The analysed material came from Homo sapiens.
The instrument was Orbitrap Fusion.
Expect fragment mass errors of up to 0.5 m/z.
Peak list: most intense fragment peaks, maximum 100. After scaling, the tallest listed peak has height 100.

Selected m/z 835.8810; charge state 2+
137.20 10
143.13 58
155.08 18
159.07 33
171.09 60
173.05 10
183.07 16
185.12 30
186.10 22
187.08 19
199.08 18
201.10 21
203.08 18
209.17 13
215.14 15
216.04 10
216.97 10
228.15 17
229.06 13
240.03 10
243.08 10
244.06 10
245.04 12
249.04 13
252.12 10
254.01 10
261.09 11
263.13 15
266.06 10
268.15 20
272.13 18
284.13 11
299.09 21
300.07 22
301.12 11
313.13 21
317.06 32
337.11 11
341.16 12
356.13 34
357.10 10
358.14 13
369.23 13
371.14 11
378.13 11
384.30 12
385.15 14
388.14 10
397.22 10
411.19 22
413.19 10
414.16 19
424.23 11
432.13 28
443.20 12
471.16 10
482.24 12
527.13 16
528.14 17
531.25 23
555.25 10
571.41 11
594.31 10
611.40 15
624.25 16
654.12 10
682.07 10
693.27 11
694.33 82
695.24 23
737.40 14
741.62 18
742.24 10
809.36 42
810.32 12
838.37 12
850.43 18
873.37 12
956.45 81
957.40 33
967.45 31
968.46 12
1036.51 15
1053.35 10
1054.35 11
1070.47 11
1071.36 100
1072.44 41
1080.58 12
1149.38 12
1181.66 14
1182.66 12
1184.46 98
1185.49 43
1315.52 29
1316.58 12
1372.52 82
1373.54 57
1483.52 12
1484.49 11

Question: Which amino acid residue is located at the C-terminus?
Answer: That is arginine (R).

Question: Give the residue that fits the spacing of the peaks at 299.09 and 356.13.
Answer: Peak-to-peak difference 57.04; matches glycine (G), residue mass 57.02.

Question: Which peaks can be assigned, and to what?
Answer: y1 185.12; y2 272.13; y3 432.13; y4 531.25; y5 694.33; y6 809.36; y7 956.45; y8 1071.36; y9 1184.46; y10 1315.52; y11 1372.52; b2 171.09; b3 299.09; b4 356.13; y3-H2O 414.16; y8-NH3 1054.35; a2 143.13; b4 M+1 357.10; y5 M+1 695.24; y6 M+1 810.32; y7 M+1 957.40; y8 M+1 1072.44; y9 M+1 1185.49; y10 M+1 1316.58; y11 M+1 1373.54

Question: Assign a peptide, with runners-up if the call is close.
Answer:
1) AVQGMLDFDYVC(+57.02)SR(+10.01), probability 99%

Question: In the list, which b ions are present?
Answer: b2, b3 and b4.

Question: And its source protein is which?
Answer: ATP-citrate synthase (ACLY, P53396), residues 508 to 521.